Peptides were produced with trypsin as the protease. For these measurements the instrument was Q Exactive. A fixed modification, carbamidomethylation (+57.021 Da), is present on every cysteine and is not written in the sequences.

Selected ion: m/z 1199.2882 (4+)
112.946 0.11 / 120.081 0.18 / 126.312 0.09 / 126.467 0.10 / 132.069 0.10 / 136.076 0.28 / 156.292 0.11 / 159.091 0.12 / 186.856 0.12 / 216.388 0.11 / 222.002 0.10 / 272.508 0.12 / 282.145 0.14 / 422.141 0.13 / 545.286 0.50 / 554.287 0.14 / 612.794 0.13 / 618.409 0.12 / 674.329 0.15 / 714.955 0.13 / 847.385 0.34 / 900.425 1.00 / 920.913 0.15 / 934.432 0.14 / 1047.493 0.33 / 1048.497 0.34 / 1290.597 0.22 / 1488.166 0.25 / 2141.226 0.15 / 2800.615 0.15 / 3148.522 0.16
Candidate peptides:
  VNQQFLYNCDQYFVPPSLYSSDYLTCTAEGWFPEEPCLR (prob. 0.60)
Precursor neutral mass: 4793.124 Da
Peak identities:
imm F	120.081
imm Y	136.076
imm W	159.091
PPS internal	282.145
y4	545.286
y5	674.329
y7	900.425
y8	1047.493
y8 isotope	1048.497
y10	1290.597
y25 2+	1488.166